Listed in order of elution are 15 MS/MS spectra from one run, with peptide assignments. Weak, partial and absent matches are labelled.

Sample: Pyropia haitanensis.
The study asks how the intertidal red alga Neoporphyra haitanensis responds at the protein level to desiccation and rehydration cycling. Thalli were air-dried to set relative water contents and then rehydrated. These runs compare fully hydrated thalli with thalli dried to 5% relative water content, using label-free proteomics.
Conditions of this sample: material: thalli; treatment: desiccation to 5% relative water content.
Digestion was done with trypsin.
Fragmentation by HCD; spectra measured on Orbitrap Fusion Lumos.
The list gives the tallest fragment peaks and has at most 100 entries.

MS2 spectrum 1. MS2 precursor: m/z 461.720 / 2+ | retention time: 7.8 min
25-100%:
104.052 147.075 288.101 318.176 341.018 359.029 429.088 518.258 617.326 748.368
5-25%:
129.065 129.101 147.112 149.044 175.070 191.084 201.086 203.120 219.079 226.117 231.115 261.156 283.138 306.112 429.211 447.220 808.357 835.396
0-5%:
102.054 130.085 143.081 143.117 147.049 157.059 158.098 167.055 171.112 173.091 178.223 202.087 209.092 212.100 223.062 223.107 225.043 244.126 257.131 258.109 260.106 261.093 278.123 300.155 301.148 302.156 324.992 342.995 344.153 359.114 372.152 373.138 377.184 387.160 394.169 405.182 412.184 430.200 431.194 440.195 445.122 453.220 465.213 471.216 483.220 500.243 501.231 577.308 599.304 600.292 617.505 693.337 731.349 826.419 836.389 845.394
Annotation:
147.112,y1 +K
261.156,y2 +N
318.176,y3 +G
447.220,y4 +E
518.258,y5 +A
617.326,y6 +V
748.368,y7 +M
835.396,y8 +S
175.070,b2 +SS
306.112,b3 +M
405.182,b4 +V
129.101,y1-H2O
130.085,y1-NH3
244.126,y2-NH3
301.148,y3-NH3
429.211,y4-H2O
430.200,y4-NH3
500.243,y5-H2O
501.231,y5-NH3
600.292,y6-NH3
731.349,y7-NH3
157.059,b2-H2O
288.101,b3-H2O
147.075,a2
377.184,a4
143.117,internal VA-CO
171.112,internal VA
173.091,internal AE-CO
191.084,internal SM-CO
201.086,internal AE
203.120,internal MV-CO
219.079,internal SM
231.115,internal MV
258.109,internal AEG
300.155,internal VAE
302.156,internal MVA
372.152,internal AEGN
431.194,internal MVAE
102.054,immonium E
104.052,immonium M
202.087,internal AE M+1
Candidates:
* SSMVAEGNK | 0.99
Share of listed intensity explained: 68%; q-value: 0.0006; Observed mass: 921.425 Da; Peptide ends: one end was not made by the enzyme

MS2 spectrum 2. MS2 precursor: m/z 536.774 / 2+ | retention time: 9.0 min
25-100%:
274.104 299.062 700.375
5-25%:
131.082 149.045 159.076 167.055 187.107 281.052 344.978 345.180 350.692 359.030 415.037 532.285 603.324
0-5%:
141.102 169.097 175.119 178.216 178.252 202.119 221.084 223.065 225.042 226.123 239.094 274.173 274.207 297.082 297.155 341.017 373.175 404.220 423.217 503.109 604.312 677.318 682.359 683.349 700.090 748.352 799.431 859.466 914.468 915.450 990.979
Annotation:
175.119,y1 +R
404.220,y4 +SAA
532.285,y6 +GA
603.324,y7 +A
700.375,y8 +P
350.692,y8 2+
914.468,y10 +DV
159.076,b2 +SA
274.104,b3 +D
373.175,b4 +V
682.359,y8-H2O
683.349,y8-NH3
131.082,a2
345.180,a4
141.102,internal PA-CO
169.097,internal PA
297.155,internal PAGA
Candidates:
* SADVPAGASAAR | 0.99
Share of listed intensity explained: 58%; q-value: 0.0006; Observed mass: 1071.533 Da; Peptide ends: one end was not made by the enzyme

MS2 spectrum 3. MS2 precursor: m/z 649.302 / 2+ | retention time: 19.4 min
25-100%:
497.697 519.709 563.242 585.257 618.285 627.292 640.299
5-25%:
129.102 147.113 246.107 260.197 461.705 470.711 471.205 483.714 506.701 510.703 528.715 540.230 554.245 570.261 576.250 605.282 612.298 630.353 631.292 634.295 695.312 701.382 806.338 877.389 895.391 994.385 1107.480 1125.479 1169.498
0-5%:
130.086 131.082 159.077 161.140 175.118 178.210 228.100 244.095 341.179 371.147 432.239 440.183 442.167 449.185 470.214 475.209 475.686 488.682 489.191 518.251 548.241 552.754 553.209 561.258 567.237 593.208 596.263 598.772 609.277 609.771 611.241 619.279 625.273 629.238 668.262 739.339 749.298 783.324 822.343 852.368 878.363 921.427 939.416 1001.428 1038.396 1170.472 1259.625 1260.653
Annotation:
147.113,y1 +K
260.197,y2 +L
432.239,y4 +GD
630.353,y6 +PT
701.382,y7 +A
939.416,y9 +AE[Cation:Ca]
470.214,y9 2+
570.261,y11 2+ +SI
598.772,y12 2+ +G
159.077,b2 +TG
246.107,b3 +S
668.262,b7
1038.396,b11
129.102,y1-H2O
130.086,y1-NH3
561.258,y11-H2O 2+
228.100,b3-H2O
341.179,b4-H2O
131.082,a2
640.299,prec-H2O 2+
Candidates:
* TGSIAEAPTGDLK and a calcium ion in place of two protons (+37.947 Da), position not fixed by the fragments | 0.75
Observed mass: 1296.589 Da

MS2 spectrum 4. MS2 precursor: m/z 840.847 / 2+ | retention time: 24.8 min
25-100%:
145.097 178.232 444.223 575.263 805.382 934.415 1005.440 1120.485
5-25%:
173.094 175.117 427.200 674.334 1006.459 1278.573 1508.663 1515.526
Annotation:
175.117,y1 +R
444.223,y4 +PGD
575.263,y5 +M
674.334,y6 +V
805.382,y7 +M
934.415,y8 +E
1005.440,y9 +A
1120.485,y10 +D
1278.573,y12 +GT
173.094,b2 +TA
427.200,y4-NH3
145.097,a2
Candidates:
* TADDGTDAEMVMPGDR | 0.99
Share of listed intensity explained: 71%; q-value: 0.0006; Observed mass: 1679.679 Da; Peptide ends: one end was not made by the enzyme

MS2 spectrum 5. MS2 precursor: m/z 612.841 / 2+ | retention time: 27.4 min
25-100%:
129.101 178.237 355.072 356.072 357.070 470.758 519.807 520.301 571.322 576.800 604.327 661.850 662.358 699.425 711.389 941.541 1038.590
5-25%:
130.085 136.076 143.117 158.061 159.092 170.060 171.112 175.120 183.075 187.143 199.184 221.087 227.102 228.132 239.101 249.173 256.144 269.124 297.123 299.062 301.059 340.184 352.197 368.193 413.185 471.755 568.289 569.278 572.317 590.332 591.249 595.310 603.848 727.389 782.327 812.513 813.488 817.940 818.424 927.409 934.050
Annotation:
175.120,y1 +R
571.322,y5
699.425,y6 +K
812.513,y7 +I
941.541,y8 +E
1038.590,y9 +P
519.807,y9 2+
413.185,b3 +WPE
256.144,a2
603.848,prec-H2O 2+
604.327,prec-NH3 2+
159.092,immonium W
Candidates:
* WPEIKPTTPR | 0.99
Share of listed intensity explained: 32%; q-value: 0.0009; Observed mass: 1223.667 Da; Peptide ends: one end was not made by the enzyme

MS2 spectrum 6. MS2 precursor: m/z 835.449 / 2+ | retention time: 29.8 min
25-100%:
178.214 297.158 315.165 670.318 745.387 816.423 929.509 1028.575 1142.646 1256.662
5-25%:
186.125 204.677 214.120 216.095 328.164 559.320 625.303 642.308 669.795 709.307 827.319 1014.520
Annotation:
559.320,y6
745.387,y8 +GE
816.423,y9 +A
929.509,y10 +L
1028.575,y11 +V
1256.662,y13 +NN
315.165,b3 +VTN
297.158,b3-H2O
625.303,b6-NH3
186.125,internal NV-CO
214.120,internal NV
328.164,internal NVN
Candidates:
* VTNVNNVLAGENGGALK | 0.90
Share of listed intensity explained: 69%; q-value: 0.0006; Observed mass: 1668.883 Da; Peptide ends: one end was not made by the enzyme

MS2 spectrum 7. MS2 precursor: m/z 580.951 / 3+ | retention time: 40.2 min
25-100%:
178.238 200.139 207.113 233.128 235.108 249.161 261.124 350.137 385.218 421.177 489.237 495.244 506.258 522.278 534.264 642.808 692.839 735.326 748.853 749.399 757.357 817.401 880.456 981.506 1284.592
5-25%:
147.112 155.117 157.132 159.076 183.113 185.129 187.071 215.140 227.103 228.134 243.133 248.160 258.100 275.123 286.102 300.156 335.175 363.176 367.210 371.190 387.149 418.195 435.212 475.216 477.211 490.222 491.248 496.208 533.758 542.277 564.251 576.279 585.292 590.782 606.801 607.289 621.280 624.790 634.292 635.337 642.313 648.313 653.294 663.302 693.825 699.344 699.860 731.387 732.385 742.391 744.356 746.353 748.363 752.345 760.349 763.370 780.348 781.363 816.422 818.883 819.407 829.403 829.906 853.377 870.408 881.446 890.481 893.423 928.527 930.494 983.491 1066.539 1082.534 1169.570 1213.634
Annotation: none
Candidates: not identified
Observed mass: 1739.831 Da

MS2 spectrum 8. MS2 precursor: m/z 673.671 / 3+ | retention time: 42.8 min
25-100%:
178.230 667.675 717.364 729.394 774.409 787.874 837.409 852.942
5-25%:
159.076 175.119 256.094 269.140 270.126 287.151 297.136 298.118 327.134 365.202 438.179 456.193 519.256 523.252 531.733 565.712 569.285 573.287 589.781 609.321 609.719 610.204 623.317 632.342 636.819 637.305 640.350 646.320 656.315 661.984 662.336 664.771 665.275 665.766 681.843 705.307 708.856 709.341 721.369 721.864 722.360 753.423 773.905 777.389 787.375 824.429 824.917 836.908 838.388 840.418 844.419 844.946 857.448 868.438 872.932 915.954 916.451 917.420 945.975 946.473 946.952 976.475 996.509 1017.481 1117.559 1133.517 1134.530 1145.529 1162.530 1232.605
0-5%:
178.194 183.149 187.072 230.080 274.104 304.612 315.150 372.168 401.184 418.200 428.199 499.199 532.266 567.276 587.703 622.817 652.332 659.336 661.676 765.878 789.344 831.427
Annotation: none
Candidates: no peptide assigned
Observed mass: 2017.991 Da

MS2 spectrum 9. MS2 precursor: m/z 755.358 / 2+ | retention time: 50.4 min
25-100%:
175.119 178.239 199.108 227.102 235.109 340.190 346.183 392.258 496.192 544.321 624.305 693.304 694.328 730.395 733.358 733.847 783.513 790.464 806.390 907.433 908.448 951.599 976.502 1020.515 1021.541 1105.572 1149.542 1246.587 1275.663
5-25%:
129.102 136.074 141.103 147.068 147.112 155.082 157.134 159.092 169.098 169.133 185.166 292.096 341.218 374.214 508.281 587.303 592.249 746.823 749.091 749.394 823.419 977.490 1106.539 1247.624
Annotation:
175.119,y1 +R
346.183,y3 +NG
592.249,y5 +MD
693.304,y6 +T
806.390,y7 +L
907.433,y8 +T
1020.515,y9 +L
1149.542,y10 +E
1246.587,y11 +P
235.109,a2
340.190,internal PEL
Candidates:
* DFPELTLTMDNGR via the M+1 peak | 0.99
Share of listed intensity explained: 28%; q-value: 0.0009; Observed mass: 1508.701 Da (M+1 peak)

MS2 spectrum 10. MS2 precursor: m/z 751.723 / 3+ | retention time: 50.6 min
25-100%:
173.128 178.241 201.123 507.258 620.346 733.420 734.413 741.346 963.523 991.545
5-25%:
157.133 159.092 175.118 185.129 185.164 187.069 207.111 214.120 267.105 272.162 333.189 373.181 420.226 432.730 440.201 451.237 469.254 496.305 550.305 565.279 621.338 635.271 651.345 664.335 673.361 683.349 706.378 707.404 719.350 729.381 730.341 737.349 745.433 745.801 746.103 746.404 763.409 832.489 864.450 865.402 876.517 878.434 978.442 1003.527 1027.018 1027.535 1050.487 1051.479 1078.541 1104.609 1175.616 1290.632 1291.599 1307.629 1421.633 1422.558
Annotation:
333.189,y2 +WK
420.226,y3 +S
507.258,y4 +S
620.346,y5 +L
733.420,y6 +L
832.489,y7 +V
1175.616,y11
1290.632,y12 +D
1027.018,y19 2+
201.123,b2 +SL
272.162,b3 +A
651.345,b6 +LEH
864.450,b8 +VN
432.730,b8 2+
963.523,b9 +V
1078.541,b10 +D
1307.629,b13 +GDG
173.128,a2
157.133,internal LA-CO
185.129,internal LA
214.120,internal VN
159.092,immonium W
Candidates:
* SLALEHVNVDGDGNVLLSSWK | 0.99
Share of listed intensity explained: 47%; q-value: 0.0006; Observed mass: 2252.147 Da; Peptide ends: one end was not made by the enzyme

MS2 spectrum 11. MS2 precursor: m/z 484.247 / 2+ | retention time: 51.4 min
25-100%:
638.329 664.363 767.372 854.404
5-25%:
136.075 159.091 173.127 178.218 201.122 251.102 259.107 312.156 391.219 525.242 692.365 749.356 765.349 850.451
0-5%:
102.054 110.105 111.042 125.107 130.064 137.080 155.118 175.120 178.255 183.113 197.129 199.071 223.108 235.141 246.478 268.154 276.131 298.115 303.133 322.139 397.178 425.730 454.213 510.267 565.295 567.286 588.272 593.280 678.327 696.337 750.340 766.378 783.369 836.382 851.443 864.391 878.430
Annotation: none
Candidates: no confident match
Observed mass: 966.479 Da

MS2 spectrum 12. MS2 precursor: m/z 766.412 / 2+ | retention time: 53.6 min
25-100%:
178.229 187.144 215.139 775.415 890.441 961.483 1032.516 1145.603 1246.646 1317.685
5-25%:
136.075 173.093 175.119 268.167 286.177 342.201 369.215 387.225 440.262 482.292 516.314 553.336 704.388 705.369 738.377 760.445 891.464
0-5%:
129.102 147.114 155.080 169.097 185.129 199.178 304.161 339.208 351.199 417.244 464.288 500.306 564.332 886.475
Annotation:
175.119,y1 +R
417.244,y3 +VE[Methyl]
516.314,y4 +V
775.415,y7 +AGM
890.441,y8 +D
961.483,y9 +A
1032.516,y10 +A
1145.603,y11 +L
1246.646,y12 +T
1317.685,y13 +A
215.139,b2 +TL
286.177,b3 +A
387.225,b4 +T
500.306,b5 +L
268.167,b3-H2O
369.215,b4-H2O
553.336,b6-H2O
187.144,a2
155.080,internal AT-H2O
173.093,internal AT
185.129,internal LA
342.201,internal VVE[Methyl]
Candidates:
* TLATLAADAGMVVE[Methyl]R | 0.70
Observed mass: 1530.809 Da

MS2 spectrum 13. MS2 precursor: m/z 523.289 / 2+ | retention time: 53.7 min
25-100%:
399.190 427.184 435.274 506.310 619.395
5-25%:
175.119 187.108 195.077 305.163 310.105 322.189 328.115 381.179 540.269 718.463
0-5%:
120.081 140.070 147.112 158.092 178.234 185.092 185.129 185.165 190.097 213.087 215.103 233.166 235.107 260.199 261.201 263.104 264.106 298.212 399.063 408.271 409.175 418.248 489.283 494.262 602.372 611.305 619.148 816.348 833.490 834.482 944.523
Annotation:
175.119,y1 +R
322.189,y2 +F
435.274,y3 +L
506.310,y4 +A
619.395,y5 +L
718.463,y6 +V
833.490,y7 +D
213.087,b2 +ET[Dehydrated]
328.115,b3 +D
427.184,b4 +V
540.269,b5 +L
611.305,b6 +A
158.092,y1-NH3
305.163,y2-NH3
418.248,y3-NH3
489.283,y4-NH3
602.372,y5-NH3
195.077,b2-H2O
310.105,b3-H2O
409.175,b4-H2O
185.092,a2
399.190,a4
185.129,internal LA
187.108,internal DV-CO
215.103,internal DV
298.212,internal LAL
120.081,immonium F
Candidates:
* ET[Dehydrated]DVLALFR | 0.70
* E[Dehydrated]TDVLALFR | 0.20
Same sequence; the site is what is uncertain.
Observed mass: 1044.563 Da

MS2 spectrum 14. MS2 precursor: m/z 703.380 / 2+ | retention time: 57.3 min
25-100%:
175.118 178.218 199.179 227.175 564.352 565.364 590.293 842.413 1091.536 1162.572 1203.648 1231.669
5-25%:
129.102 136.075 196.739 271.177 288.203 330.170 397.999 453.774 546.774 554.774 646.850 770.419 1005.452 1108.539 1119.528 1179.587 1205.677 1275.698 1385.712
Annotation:
175.118,y1 +R
288.203,y2 +I
564.352,y4 +YI
1108.539,y8
554.774,y8 2+
1179.587,y9 +A
590.293,y9 2+
227.175,b2 +II
842.413,b7
1005.452,b8 +Y
271.177,y2-NH3
1162.572,y9-NH3
199.179,a2
136.075,immonium Y
Candidates:
* IIAPYFDYIIR and a sodium ion in place of a proton (+21.982 Da), position not fixed by the fragments | 0.90
Observed mass: 1404.745 Da

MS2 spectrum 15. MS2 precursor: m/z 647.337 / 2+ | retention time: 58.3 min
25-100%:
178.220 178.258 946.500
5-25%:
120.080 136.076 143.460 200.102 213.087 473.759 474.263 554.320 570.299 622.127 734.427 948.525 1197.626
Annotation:
474.263,y4
734.427,y6 +FL
946.500,y8 +PD
473.759,y8 2+
200.102,b3 +GAA
120.080,immonium F
Candidates:
* GAAFPDFLDALR via the M+1 peak | 0.90
Share of listed intensity explained: 39%; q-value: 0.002; Observed mass: 1292.659 Da (M+1 peak)